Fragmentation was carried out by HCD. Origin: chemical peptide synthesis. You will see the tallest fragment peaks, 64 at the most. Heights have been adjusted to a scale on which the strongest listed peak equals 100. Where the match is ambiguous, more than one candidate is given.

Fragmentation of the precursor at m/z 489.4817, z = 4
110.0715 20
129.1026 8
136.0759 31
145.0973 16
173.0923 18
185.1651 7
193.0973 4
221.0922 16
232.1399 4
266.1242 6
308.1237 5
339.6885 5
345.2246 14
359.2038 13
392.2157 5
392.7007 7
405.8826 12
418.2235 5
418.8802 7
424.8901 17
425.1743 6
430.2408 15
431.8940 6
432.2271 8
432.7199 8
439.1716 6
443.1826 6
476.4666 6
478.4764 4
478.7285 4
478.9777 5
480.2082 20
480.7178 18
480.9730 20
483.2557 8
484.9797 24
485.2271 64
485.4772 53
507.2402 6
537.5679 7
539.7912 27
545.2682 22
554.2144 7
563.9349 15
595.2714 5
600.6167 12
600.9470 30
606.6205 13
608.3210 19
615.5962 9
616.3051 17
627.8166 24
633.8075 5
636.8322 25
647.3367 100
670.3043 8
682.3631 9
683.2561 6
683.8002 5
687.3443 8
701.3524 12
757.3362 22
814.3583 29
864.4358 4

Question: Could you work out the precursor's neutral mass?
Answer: 1953.898 Da, the result of (m/z minus 1.00728) times 4.

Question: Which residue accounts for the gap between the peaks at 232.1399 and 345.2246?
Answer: The step is 113.0847; leucine or isoleucine (L/I) has residue mass 113.0841 and matches it.

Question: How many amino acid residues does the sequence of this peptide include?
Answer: 16 residues in total.

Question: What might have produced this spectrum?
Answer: HQC[Carbamidomethyl]QEGHFRSNTQLGR
Estimated probability: 0.99

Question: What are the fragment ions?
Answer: 232.1399 = y2, 345.2246 = y3, 539.7912 = y9 2+, 608.3210 = y10 2+, 405.8826 = y10 3+, 636.8322 = y11 2+, 424.8901 = y11 3+, 701.3524 = y12 2+, 563.9349 = y14 3+, 606.6205 = y15 3+, 266.1242 = b2, 554.2144 = b4, 683.2561 = b5, 439.1716 = b7 2+, 537.5679 = b13 3+, 484.9797 = prec-H2O 4+, 485.2271 = prec-NH3 4+, 110.0715 = imm(H), 485.4772 = prec-NH3 4+ 13C

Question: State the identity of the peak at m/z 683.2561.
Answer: The peak at m/z 683.2561 is b5: the first 5 residues (HQCQE), charge 1+.

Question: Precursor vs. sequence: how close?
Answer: 0.0 ppm, based on a calculated m/z of 489.4817.